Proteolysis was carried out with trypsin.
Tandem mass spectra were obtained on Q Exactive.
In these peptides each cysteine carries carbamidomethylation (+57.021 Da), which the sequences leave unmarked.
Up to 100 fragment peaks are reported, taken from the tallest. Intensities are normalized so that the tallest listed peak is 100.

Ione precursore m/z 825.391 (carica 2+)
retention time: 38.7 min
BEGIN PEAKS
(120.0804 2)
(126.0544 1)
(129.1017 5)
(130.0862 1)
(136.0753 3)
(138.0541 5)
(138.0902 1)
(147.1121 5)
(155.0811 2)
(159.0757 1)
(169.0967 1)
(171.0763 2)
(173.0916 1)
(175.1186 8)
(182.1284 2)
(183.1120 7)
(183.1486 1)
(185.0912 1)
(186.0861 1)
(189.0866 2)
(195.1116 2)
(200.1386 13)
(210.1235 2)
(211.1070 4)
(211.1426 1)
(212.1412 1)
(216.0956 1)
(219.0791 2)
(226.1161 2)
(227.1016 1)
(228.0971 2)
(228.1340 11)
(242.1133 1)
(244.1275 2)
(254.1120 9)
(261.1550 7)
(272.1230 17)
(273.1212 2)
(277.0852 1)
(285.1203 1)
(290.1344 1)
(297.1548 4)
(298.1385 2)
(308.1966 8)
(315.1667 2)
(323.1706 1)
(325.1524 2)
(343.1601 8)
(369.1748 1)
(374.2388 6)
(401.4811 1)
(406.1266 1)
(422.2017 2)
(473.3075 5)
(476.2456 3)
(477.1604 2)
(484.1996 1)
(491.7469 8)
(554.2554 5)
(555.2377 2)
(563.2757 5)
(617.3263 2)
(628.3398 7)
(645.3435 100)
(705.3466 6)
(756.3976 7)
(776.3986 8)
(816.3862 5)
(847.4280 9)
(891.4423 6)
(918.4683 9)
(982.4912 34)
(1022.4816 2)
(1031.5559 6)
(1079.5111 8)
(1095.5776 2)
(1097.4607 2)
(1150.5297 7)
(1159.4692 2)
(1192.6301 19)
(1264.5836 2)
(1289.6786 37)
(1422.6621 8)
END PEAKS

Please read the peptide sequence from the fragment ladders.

The precursor ion (m/z 825.391, charge 2+) has a neutral mass of 1648.767 Da.

y-ion ladder, read starting at the C-terminus, from H2O plus a proton (19.018):
y1 147.1121: +128.0943 = K
y2 261.1550: +114.0429 = N
y3 374.2388: +113.0838 = L/I
y4 473.3075: +99.0687 = V
y? 891.4423: +418.1348 = a stretch that the mass alone does not identify
y? 1022.4816: +131.0393 = M
y? 1079.5111: +57.0295 = G
y? 1150.5297: +71.0186 = A
y? 1264.5836: +114.0539 = N
y? 1422.6621: +158.0785 = possibly A + S, or G + T
Last y ion to MH+: 227.11 = possibly L/I + N, or Q + V

We read the b series from the N-terminus, starting from a proton (1.007):
b2 228.1340: +227.1267 = possibly A + R, or L/I + N, or Q + V
b3 315.1667: +87.0327 = S

b 315.1667 plus y 1264.5836 differs from the neutral mass plus two protons by 71.03 = A

From these steps alone: <227.1267>SANAGM<418.1348>VLNK. L stands for leucine or isoleucine, which have the same mass.

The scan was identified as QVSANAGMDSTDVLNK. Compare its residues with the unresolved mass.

- QV: calculated 227.127, observed 227.1267
- DSTD: calculated 418.134, observed 418.1348
Its calculated mass is 1648.773 Da, and the precursor gives 1648.767.

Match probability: 99%
Labelled peaks: y1 (147.1121); y2 (261.1550); y3 (374.2388); y4 (473.3075); y8 (891.4423); y9 (1022.4816); y10 (1079.5111); y11 (1150.5297); y12 (1264.5836); y14 (1422.6621); b2 (228.1340); b3 (315.1667); y1-H2O (129.1017); y1-NH3 (130.0862); y2-NH3 (244.1275); b2-H2O (210.1235); b2-NH3 (211.1070); b3-H2O (297.1548); b3-NH3 (298.1385); b4-NH3 (369.1748); b6-NH3 (554.2554); b12-H2O (1159.4692); a2 (200.1386); p-H2O 2+ (816.3862); internal SAN (273.1212)
Probably mixed in: STTAPPLPEGAPTPSAR, charge 2, m/z 825.43; its peaks: y1 (175.1186); b2 (189.0866); b3 (290.1344); y6 (628.3398); y8 (756.3976); y10 (982.4912); y11 (1095.5776); y12 (1192.6301); y13 (1289.6786)